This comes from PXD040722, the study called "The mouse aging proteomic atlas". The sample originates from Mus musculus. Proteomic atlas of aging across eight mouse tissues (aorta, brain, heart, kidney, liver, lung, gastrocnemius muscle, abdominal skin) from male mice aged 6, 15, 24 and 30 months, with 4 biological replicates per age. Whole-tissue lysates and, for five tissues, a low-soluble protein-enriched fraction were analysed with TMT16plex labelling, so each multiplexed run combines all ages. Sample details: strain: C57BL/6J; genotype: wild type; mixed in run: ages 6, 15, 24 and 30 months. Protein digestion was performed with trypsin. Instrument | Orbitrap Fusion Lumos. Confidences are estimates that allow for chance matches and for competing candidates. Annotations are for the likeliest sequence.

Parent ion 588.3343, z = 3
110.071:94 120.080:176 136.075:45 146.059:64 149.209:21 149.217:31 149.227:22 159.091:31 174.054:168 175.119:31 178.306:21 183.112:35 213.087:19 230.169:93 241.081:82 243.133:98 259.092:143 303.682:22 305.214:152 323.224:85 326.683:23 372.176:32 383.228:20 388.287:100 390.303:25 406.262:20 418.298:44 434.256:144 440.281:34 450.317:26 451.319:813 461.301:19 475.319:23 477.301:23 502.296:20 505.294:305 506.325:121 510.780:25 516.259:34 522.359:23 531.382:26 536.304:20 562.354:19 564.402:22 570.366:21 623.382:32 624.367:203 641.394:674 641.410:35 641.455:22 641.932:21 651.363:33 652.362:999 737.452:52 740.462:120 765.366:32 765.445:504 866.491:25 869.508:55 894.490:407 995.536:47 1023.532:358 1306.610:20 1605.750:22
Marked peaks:
* 451.32 = y1 +K(tmtpro)
* 641.39 = y2 +W(kyn)
* 740.46 = y3 +V
* 869.51 = y4 +E
* 434.26 = b1 +(tmtpro)-E
* 505.29 = b2 +A
* 652.36 = b3 +F
* 765.45 = b4 +L
* 894.49 = b5 +E
* 1023.53 = b6 +E
* 623.38 = y2-H2O
* 406.26 = a1
* 477.30 = a2
* 624.37 = a3
* 737.45 = a4
* 866.49 = a5
* 995.54 = a6
* 241.08 = int(EE-H2O)
* 243.13 = int(LE)
* 259.09 = int(EE)
* 372.18 = int(LEE)
* 120.08 = Imm-F
* 159.09 = Imm-W
* 305.21 = cleaved tag
Ranking:
* (tmtpro)-EAFLEEVW(kyn)K(tmtpro) (90%)
Molecular formula: C70[13C]14H129N13[15N]4O23; Bonds covered: 8 of 8; Protein: Valine--tRNA ligase (Vars1, Q9Z1Q9); Protein positions: 409-417; Organism: Mus musculus; Order taken from the database: none